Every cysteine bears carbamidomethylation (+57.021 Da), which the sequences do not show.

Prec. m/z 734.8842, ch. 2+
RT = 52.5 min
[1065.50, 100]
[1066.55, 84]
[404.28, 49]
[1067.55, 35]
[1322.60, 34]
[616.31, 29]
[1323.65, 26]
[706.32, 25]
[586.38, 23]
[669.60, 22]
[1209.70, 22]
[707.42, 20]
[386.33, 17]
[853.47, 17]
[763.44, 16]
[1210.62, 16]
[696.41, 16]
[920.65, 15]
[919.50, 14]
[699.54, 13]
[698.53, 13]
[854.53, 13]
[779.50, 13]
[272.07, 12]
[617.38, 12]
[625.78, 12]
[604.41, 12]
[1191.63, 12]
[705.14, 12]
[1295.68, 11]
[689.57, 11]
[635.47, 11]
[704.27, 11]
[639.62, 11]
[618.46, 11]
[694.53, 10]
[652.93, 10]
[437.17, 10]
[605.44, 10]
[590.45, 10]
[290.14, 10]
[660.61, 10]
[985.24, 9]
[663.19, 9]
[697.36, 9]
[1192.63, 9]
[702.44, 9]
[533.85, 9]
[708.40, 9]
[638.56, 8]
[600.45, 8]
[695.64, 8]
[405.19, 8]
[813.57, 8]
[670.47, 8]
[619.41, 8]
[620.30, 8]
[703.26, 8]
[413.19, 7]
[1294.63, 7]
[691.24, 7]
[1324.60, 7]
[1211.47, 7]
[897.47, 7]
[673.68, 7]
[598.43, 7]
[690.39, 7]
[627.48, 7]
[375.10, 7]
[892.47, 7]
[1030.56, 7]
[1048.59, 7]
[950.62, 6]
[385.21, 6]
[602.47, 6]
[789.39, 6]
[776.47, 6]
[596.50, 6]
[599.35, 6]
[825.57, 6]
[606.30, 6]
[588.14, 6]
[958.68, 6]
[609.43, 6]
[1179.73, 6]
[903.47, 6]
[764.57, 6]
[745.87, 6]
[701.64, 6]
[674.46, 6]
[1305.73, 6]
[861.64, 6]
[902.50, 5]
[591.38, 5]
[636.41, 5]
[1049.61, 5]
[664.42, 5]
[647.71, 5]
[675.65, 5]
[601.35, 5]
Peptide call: MSAIFRFPDGSIK
Posterior probability: 0.99
Mods: none; Elemental formula: C67H105N17O18S; Mass error: -0.4 ppm; Explained intensity: 49%; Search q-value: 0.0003; Taxon: Saccharomyces cerevisiae; Observed mass: 1467.754 Da; Stretches of unproven order: S2-A3, G10-S11
Fragment annotation:
- y(4), 404.28
- y(6), 616.31
- y(7), 763.44
- y(8), 919.50
- y(9), 1066.55
- y(10), 1179.73
- y(10)++, 590.45
- y(12)++, 669.60
- b(3), 290.14
- b(6), 706.32
- b(7), 853.47
- b(8), 950.62
- b(9), 1065.50
- b(11), 1209.70
- b(12), 1322.60
- y(8)-NH3, 902.50
- b(3)-H2O, 272.07
- b(4)-H2O, 385.21
- b(11)-H2O, 1191.63
- a(4), 375.10
- a(12), 1294.63
- y(4) 13C, 405.19
- y(6) 13C, 617.38
- y(7) 13C, 764.57
- y(9) 13C, 1067.55
- b(11)-H2O 13C, 1192.63
- b(11) 13C, 1210.62
- b(12) 13C, 1323.65

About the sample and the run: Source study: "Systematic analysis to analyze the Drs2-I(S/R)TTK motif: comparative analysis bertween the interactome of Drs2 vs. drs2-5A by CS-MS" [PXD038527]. Sampled organism(s): Saccharomyces cerevisiae. The sample: material: cells; treatment: DSSO crosslinking 2.5 mM; extract: GFP-Trap pull-down. For digestion, trypsin was used. Instrument = LTQ Orbitrap Velos; fragmentation = CID. Fragment masses are of low resolution, good to about 0.5 m/z.